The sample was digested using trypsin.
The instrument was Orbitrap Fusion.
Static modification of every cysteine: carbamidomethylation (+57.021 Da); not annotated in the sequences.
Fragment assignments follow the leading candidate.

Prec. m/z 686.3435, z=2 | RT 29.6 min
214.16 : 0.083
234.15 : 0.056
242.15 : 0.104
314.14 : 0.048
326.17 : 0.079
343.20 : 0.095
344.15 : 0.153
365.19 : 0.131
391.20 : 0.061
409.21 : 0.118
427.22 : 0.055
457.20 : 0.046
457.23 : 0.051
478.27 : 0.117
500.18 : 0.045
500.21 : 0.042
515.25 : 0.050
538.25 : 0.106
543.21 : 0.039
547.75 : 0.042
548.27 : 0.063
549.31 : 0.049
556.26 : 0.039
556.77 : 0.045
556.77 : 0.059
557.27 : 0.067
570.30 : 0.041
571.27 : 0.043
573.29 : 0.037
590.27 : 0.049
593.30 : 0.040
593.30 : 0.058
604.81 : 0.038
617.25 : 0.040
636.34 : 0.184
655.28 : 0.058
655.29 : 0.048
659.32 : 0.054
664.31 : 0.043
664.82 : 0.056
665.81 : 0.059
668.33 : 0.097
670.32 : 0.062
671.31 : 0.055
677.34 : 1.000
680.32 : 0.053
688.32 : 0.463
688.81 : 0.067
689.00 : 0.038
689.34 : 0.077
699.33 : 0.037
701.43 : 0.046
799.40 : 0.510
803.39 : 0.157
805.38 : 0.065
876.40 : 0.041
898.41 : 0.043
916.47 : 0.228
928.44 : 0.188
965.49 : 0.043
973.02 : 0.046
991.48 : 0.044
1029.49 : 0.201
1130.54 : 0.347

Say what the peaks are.
234.15 y2 | 365.19 y3 | 478.27 y4 | 549.31 y5 | 636.34 y6 | 799.40 y7 | 928.44 y8 | 1029.49 y9 | 515.25 y9^2 | 1130.54 y10 | 242.15 b2 | 343.20 b3 | 573.29 b5 | 391.20 y7-H2O^2 | 556.77 y10-H2O^2 | 557.27 y10-NH3^2 | 326.17 b3-NH3 | 427.22 b4-NH3 | 556.26 b5-NH3 | 805.38 b7-H2O | 876.40 b8-H2O | 214.16 a2 | 677.34 p-H2O^2

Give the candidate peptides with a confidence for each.
QITTEYSALMSK, 99%

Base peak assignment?
m/z 677.34 is assigned as p-H2O^2, that is, the whole peptide after loss of water.

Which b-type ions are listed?
b2, b3 and b5.